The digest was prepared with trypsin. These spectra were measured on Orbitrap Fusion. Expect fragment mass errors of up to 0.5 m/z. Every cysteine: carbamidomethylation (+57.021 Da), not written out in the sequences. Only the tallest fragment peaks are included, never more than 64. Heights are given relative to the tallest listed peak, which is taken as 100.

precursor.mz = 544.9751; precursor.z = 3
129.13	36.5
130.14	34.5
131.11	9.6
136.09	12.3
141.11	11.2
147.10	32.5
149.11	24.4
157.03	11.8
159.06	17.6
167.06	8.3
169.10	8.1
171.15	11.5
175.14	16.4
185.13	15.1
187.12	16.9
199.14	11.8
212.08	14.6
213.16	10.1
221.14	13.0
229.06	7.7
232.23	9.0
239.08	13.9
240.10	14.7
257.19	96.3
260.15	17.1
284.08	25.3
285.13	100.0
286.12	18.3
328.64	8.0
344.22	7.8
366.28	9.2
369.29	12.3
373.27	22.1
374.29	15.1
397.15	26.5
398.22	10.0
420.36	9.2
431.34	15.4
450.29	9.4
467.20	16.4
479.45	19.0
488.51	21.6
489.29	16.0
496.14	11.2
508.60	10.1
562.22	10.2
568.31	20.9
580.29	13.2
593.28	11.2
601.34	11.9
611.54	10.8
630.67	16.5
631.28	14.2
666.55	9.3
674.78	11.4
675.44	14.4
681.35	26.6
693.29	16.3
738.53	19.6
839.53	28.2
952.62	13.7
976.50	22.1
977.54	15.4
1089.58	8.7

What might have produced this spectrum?
HFPADLLTHLDILK (confidence 99%)

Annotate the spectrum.
285.13 b2; 257.19 a2; 129.13 y1-H2O; 147.10 y1; 839.53 y7; 681.35 b6; 373.27 y3; 568.31 b5; 738.53 y6; 260.15 y2; 187.12 y3++; 952.62 y8; 601.34 y5; 420.36 y7++